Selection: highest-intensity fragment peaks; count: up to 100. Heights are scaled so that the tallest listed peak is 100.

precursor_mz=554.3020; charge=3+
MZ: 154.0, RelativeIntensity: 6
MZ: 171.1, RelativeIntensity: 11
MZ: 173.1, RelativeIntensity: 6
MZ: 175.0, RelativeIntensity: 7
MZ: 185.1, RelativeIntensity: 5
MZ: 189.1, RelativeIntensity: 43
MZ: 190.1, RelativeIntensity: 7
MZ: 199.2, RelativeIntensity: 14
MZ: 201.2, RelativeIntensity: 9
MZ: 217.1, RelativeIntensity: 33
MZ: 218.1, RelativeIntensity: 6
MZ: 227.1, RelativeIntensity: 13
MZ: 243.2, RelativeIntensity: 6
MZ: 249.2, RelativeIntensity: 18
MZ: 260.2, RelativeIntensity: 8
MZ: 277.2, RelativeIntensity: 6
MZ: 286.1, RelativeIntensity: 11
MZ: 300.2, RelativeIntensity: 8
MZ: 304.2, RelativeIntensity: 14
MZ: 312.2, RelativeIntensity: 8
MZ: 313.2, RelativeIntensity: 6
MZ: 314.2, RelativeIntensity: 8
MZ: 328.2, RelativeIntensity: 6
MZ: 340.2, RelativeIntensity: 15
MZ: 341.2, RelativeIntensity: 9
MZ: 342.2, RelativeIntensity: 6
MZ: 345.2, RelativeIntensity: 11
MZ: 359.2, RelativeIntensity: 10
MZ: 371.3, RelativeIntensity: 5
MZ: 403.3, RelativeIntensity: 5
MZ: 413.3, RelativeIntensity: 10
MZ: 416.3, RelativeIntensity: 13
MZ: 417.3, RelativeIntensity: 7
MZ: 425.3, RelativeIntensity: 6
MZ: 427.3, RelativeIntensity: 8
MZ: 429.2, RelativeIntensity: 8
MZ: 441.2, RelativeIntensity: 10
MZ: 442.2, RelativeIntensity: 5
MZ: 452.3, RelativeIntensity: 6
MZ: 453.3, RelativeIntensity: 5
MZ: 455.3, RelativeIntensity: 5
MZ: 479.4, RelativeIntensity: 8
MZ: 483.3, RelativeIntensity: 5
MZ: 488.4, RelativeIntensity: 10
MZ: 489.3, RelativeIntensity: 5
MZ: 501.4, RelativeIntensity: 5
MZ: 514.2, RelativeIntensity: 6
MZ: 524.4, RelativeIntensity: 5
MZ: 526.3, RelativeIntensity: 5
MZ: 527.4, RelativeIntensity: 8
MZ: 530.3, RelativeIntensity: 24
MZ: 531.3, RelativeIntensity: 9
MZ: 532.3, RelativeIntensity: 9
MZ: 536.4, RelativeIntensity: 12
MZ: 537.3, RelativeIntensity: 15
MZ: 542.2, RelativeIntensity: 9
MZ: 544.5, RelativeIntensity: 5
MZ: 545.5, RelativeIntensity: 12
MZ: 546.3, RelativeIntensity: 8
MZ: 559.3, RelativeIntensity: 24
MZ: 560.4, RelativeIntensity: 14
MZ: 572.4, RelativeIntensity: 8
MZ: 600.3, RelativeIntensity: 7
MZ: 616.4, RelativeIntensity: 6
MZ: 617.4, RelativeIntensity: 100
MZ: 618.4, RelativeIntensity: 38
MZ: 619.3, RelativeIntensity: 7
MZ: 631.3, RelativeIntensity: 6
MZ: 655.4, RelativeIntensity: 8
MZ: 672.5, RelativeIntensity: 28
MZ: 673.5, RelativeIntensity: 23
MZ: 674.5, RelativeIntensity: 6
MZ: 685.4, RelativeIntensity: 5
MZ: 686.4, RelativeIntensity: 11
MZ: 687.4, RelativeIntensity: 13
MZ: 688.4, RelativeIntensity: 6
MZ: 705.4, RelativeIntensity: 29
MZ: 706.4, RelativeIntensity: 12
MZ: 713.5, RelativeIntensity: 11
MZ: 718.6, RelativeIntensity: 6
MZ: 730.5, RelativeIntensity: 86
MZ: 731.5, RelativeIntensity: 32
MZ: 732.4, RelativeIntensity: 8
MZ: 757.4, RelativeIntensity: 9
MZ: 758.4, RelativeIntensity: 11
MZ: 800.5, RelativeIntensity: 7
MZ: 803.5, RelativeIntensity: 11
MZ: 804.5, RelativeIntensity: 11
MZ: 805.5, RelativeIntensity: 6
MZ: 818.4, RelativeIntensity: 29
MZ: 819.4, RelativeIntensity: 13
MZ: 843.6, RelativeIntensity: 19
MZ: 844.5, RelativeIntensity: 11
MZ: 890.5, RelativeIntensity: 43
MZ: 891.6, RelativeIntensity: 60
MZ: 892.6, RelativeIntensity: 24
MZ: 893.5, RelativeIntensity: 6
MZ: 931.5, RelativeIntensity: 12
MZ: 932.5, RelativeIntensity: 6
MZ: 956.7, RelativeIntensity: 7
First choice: YIDSPELIISNAGLR 0.99
Modifications: none; Formula: C74H121N19O24; Monoisotopic mass: 1659.8832 Da; Explained intensity: 38%; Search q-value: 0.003; Stretches of unproven order: Y1-I2, D3-E6, G13-R15
Annotation: 249.2 (a_2); 277.2 (b_2); 328.2 (y_3-NH3); 345.2 (y_3); 416.3 (y_4); 530.3 (y_5); 531.3 (y_5 isotope); 600.3 (y_6-NH3); 617.4 (y_6); 618.4 (y_6 isotope); 687.4 (b_13++ or b_6-H2O); 705.4 (b_6); 706.4 (b_6 isotope); 730.5 (y_7); 731.5 (y_7 isotope); 800.5 (b_7-H2O); 818.4 (b_7); 819.4 (b_7 isotope); 843.6 (y_8); 844.5 (y_8 isotope); 931.5 (b_8); 932.5 (b_8 isotope); 956.7 (y_9)

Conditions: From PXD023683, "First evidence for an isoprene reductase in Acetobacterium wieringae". Experimental condition: organism: enrichment culture (Acetobacterium wieringae and Comamonas sp.); material: cells; medium: H2/bicarbonate minimal medium; treatment: no isoprene; time: 10 days. Digestion enzyme: trypsin. Run on Orbitrap Fusion Lumos, fragmented with HCD. The fragment scans are low resolution (about ±0.5 m/z).